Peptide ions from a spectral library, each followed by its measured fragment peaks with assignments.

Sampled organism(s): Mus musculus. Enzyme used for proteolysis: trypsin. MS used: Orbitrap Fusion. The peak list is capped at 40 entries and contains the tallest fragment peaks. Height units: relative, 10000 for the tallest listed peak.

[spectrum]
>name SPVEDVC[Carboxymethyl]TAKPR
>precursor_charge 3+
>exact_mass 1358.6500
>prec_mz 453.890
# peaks
129.102(3225)
134.027(1552)
157.097(8115) a2
169.133(4272) int. PV-CO
173.128(2091)
173.427(2000)
175.119(1917) y1
185.092(3289) b2
187.108(1412)
197.128(2018) int. PV
201.123(3079) int. VE-CO
209.104(1075)
229.118(2130) int. VE
245.078(1584) int. ED
263.123(1378)
272.172(4595) y2
286.679(1096) y5++
298.139(1575)
344.145(3386) int. VED
367.186(2224) y6++
400.266(3333) y3
416.723(3311) y7++
424.881(8228) y11+++
436.172(2625)
441.199(2029) int. PVED
462.266(1074)
471.304(4775) y4
474.234(2844) y8++
528.232(1661) b5
529.750(5127) y9-H2O++
538.756(7852) y9++
572.351(4958) y5
588.291(6553) y10++
590.326(2173)
697.291(1147)
705.337(1968)
733.366(10000) y6
832.433(1731) y7
947.465(4321) y8
1076.500(2030) y9
Conf.: high, 99%

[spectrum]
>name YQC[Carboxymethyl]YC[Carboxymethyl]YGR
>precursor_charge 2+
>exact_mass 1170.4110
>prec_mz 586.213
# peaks
119.049(219)
129.102(177)
134.027(181)
136.076(8779) immonium Y
147.044(583)
158.093(154) y1-NH3
175.119(408) y1
181.061(305)
181.097(3784)
215.138(226)
232.141(456) y2
258.076(285)
264.136(204) a2
275.103(1288) b2-NH3
292.130(2668) b2
297.091(436) int. C[Carboxymethyl]Y-CO
325.085(229) int. C[Carboxymethyl]Y
378.176(247) y3-NH3
395.205(937) y3
436.119(342) b3-NH3
452.224(330)
453.146(380) b3
456.253(250)
485.708(236)
486.102(309) int. C[Carboxymethyl]YC[Carboxymethyl]
495.679(1079)
556.220(1595) y4
573.292(302)
577.699(193) precursor-NH3++
644.326(313)
719.283(2151) y5
757.416(209)
788.304(289)
815.452(183)
862.281(202)
880.297(10000) y6
903.435(386)
929.497(326)
991.331(2155) y7-NH3
1008.356(821) y7
Conf.: high, 99%

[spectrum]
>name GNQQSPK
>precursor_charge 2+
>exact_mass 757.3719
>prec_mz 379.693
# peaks
84.044(1375) immonium Q-NH3
101.071(1011) immonium Q
118.663(1334)
127.050(5806)
128.769(1086)
129.102(1759) y1-H2O
147.112(3040) y1
150.593(1143)
152.574(1146)
155.045(4795) b2-NH3
172.072(3538) b2
173.456(3049)
226.084(1772)
226.155(2754) y2-H2O
244.166(10000) y2
250.004(1407)
283.102(2129) b3-NH3
286.584(1461)
331.197(6338) y3
333.666(2625)
442.228(2939) y4-NH3
459.257(2177) y4
553.257(1865)
569.306(1930) y5-H2O
570.294(3411)
571.290(1794)
587.315(3896) y5
695.308(1953)
726.420(1509)
Conf.: high, 99%

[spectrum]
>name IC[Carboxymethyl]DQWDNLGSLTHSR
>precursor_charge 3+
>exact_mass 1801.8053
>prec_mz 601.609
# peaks
159.091(2517) immonium W
160.060(1367)
173.456(3015)
175.119(1333) y1
244.093(1467) int. DQ
247.111(6572) a2
262.153(1310) y2
275.105(2365) b2
279.132(1759)
379.204(1055) y7++
399.208(1713) y3
403.228(1004)
405.107(1564) int. C[Carboxymethyl]DQ
414.718(3706)
482.607(1039)
500.258(3594) y4
613.343(1606) y5
643.314(1896) y11++
677.272(1301)
679.373(993)
698.835(1384) y12-NH3++
700.368(2642) y6
707.348(1071) y12++
731.371(1573)
739.380(1151) y7-H2O
740.379(1322) y7-NH3
756.355(1323) y13-NH3++
757.394(10000) y7
764.860(2925) y13++
790.355(3860)
828.426(4360)
836.856(1154) y14-NH3++
845.367(3394) y14++
870.474(2262) y8
900.289(1189)
933.347(1249) b7
977.396(3501)
984.515(2491) y9
1099.544(2177) y10
1285.620(1650) y11
Conf.: high, 99%